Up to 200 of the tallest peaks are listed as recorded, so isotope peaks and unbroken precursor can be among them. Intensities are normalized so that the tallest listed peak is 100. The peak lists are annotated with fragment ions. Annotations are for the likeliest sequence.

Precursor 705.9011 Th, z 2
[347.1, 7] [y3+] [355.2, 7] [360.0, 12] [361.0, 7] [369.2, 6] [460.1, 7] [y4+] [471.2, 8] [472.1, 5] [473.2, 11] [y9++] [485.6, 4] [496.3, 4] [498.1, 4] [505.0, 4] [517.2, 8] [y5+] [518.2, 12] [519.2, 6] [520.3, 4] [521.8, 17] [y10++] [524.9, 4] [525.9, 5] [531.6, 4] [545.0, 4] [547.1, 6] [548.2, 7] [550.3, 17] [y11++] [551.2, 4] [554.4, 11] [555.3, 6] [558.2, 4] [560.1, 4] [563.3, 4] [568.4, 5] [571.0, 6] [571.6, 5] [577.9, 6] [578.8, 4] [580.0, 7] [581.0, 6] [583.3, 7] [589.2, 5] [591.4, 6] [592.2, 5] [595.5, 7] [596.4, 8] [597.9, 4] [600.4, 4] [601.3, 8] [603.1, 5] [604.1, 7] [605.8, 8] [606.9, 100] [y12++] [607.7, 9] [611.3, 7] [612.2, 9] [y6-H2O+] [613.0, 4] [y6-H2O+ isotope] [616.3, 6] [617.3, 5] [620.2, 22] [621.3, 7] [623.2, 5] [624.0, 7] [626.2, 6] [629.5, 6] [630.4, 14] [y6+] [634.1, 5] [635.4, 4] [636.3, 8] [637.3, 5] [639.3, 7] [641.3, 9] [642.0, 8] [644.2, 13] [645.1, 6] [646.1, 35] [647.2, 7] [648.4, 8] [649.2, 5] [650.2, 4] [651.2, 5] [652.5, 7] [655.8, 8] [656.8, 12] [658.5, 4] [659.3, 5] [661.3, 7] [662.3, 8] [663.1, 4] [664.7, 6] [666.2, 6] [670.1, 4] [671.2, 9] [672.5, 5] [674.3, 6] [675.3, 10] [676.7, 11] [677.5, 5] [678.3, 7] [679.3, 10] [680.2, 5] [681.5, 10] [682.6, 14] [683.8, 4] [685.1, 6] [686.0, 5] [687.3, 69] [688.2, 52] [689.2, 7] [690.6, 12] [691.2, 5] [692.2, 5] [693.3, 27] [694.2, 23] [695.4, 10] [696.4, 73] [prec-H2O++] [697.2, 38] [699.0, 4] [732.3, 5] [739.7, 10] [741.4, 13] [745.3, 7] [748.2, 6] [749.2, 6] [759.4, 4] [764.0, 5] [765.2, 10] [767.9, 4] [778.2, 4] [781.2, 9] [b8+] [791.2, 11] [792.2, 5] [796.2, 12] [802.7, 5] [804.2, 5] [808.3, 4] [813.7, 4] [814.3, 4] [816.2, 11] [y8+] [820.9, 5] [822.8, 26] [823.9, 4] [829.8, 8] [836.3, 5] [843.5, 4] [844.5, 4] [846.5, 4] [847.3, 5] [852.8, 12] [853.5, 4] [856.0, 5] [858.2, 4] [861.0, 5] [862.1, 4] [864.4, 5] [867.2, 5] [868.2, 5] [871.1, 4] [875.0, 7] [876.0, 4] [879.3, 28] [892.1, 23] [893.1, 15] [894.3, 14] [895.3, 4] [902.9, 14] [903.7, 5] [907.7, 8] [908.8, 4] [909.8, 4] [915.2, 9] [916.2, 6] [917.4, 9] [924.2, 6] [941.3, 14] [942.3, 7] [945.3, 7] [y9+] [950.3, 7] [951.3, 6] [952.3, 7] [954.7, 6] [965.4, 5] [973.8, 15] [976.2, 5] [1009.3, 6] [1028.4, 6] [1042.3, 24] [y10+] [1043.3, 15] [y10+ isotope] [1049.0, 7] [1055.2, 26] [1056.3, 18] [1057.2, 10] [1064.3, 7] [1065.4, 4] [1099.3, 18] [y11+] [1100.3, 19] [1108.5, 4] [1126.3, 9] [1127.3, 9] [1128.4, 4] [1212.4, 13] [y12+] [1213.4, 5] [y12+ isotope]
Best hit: VVLGPEGELGLTAR (99%)
PTMs: none
Elemental formula: C62H107N17O20
Matched intensity: 20%
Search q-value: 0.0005
Protein match: glucose-6-phosphate 1-epimerase (KP509_04G054600, A0A8T2V0H3)
Protein positions: 150-163

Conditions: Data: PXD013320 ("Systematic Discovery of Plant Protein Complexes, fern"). The origin of the sample is Ceratopteris richardii. Sample details: run type: fraction series; material: frond extract; extract: native extract, size exclusion chromatography. Protease used: trypsin. Instrument | Orbitrap Fusion. Fragment m/z values are accurate only to about 0.5.